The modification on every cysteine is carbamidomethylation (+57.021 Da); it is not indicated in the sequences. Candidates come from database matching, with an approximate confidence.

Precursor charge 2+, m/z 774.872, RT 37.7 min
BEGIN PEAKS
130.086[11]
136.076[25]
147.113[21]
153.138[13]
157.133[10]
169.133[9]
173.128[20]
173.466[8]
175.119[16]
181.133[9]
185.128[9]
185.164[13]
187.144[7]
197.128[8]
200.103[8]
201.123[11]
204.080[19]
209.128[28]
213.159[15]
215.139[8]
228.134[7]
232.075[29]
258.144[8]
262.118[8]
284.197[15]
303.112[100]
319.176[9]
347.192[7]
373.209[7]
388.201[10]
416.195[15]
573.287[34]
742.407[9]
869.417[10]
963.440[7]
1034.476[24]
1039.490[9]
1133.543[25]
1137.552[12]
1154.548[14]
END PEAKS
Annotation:
  147.113 y1+
  347.192 y3+
  573.287 y5+
  963.440 y8+
  1034.476 y9+
  1133.543 y10+
  232.075 b2+
  303.112 b3+
  416.195 b4+
  130.086 y1-NH3+
  258.144 y2-H2O+
  204.080 a2+
  388.201 a4+
  157.133 internal AI-CO
  185.128 internal AI
  185.164 internal IV-CO
  213.159 internal IV
  262.118 internal NF
  284.197 internal AIV
Peptide: CAAIVAENFPEAEK
Match confidence: secure
Could also be: none close
Molecular formula: C67H105N17O23S
Intensity explained: 61%
Cleavages seen: 8 of 13
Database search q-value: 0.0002
Precursor neutral mass: 1547.729 Da

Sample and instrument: Cecal microbial cells incubated anaerobically at 37 °C in 10-fold diluted Gifu medium with 4 g/l inulin or U-13C-inulin; proteins trypsin-digested; label-free DDA LC-MS/MS on Orbitrap Fusion. The proteins had been digested by trypsin. The mass spectrometer used was Orbitrap Fusion, with HCD as the fragmentation method.